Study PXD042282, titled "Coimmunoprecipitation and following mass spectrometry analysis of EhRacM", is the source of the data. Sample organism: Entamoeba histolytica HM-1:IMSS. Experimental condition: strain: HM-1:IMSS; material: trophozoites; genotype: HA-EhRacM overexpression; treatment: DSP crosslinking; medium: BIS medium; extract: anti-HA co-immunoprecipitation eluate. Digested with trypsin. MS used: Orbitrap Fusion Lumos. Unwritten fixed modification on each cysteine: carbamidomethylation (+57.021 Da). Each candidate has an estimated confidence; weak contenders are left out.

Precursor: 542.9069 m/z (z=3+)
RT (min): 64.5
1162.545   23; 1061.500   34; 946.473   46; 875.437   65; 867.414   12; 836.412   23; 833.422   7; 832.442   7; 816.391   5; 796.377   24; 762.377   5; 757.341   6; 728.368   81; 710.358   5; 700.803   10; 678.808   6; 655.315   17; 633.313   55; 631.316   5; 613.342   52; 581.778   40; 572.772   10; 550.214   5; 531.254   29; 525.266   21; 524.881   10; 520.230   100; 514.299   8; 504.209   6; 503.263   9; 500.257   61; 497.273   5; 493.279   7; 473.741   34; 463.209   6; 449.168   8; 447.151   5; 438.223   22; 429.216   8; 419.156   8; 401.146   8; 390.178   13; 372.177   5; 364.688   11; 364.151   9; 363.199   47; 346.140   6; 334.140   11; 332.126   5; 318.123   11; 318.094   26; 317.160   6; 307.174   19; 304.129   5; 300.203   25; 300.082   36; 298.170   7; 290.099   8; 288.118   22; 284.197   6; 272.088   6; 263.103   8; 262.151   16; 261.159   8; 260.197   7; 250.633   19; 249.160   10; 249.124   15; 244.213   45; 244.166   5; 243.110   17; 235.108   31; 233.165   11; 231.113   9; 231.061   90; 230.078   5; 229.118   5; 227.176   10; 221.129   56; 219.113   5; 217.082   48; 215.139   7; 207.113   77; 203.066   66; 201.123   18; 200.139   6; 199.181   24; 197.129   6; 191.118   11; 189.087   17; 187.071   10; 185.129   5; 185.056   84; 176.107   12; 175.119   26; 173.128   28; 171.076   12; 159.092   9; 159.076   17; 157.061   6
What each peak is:
y1 +R 175.119
y2 +S 262.151
y3 +T 363.199
y4 +H 500.257
y4++ 250.633
y5 +L 613.342
y5++ 307.174
y6 +D 728.368
y6++ 364.688
y7 +F 875.437
y7++ 438.223
y8 +A 946.473
y8++ 473.741
y9 +D 1061.500
y9++ 531.254
y10 +T 1162.545
y10++ 581.778
y11++ +F 655.315
b2 +DD 231.061
b3 +S 318.094
y5-H2O++ 298.170
y6-H2O 710.358
y7-H2O++ 429.216
y10-H2O++ 572.772
b3-H2O 300.082
b4-H2O 447.151
a2 203.066
a3 290.099
int(DA-CO) 159.076
int(TS-H2O) 171.076
int(DA) 187.071
int(TS) 189.087
int(AF-CO) 191.118
int(DL-CO) 201.123
int(SF-CO) 207.113
int(TD) 217.082
int(AF) 219.113
int(FT-CO) 221.129
int(DL) 229.118
int(FT-H2O) 231.113
int(SF) 235.108
int(FT) 249.124
int(FD) 263.103
int(TDA) 288.118
int(DAF) 334.140
int(FTD-H2O) 346.140
int(FTD) 364.151
int(DAFD) 449.168
Top hit: DDSFTDAFDLHTSR [99%]
Modified residues: none; Calculated monoisotopic mass: 1625.6958 Da; Precursor mass error: +1.9 ppm; Backbone bonds with an ion: 12 of 13; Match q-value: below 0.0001; Source protein: Uncharacterized protein (EHI_012340, C4LTM7); Taxon: Entamoeba histolytica; Precursor neutral mass: 1625.699 Da; Order taken from the database: none
Probably mixed in: NQFISTAAYLGQCR (3+, m/z 543.60): b2 243.110, b3 390.178, y3 463.209, b4 503.263, y4 520.230, y5 633.313, b7 762.377, y6 796.377, y7 867.414